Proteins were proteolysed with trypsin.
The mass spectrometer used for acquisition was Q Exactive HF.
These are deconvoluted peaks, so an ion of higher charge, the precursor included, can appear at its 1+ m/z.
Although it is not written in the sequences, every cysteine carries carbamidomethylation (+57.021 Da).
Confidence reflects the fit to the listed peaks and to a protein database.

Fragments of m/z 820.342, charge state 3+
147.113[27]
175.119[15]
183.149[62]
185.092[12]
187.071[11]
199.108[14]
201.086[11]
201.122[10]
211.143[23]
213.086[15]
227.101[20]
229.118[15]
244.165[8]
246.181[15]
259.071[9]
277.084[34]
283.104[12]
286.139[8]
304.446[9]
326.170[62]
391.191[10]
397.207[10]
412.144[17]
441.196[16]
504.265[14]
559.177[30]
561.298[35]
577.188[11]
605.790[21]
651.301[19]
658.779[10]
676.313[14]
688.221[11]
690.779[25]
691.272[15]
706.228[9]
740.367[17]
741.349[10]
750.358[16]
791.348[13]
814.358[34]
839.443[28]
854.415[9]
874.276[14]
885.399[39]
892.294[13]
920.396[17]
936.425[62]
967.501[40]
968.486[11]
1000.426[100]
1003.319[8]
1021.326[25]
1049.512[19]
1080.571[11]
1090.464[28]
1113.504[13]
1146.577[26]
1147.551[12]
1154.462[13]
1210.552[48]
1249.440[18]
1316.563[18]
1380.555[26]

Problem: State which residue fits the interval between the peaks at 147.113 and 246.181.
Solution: Here the gap is 99.068, a match for valine (V) with its residue mass of 99.068.

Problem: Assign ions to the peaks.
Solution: 147.113 [y1 +K] | 246.181 [y2 +V] | 504.265 [y4 +EE] | 651.301 [y5 +M[+15.9949]] | 814.358 [y6 +Y] | 885.399 [y7 +A] | 1000.426 [y8 +D] | 1113.504 [y9 +L] | 1210.552 [y10 +P] | 605.790 [y10++] | 187.071 [b2 +EG] | 577.188 [b5 +NEM[+15.9949]] | 706.228 [b6 +E] | 892.294 [b8 +GE] | 1021.326 [b9 +E] | 1249.440 [b11 +LD] | 750.358 [y6-CH4SO] | 936.425 [y8-CH4SO] | 1049.512 [y9-CH4SO] | 283.104 [b3-H2O] | 412.144 [b4-H2O] | 559.177 [b5-H2O] | 688.221 [b6-H2O] | 874.276 [b8-H2O] | 1003.319 [b9-H2O] | 326.170 [LDP internal] | 397.207 [PLDA internal] | 441.196 [DPLD internal]

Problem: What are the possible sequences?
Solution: EGNEM[+15.9949]EGEELDPLDAYM[+15.9949]EEVK, very strong, 99%

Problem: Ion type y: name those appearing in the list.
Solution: y1, y2, y4, y5, y6, y7, y8, y9 and y10.

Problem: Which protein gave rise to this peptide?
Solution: Probable ATP-dependent RNA helicase DDX46 (DDX46, Q7L014), residues 216 to 236.

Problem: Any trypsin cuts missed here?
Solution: None.

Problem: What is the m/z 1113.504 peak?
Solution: The peak at m/z 1113.504 belongs to y9, i.e. the last 9 residues (LDAYMEEVK), charge 1+.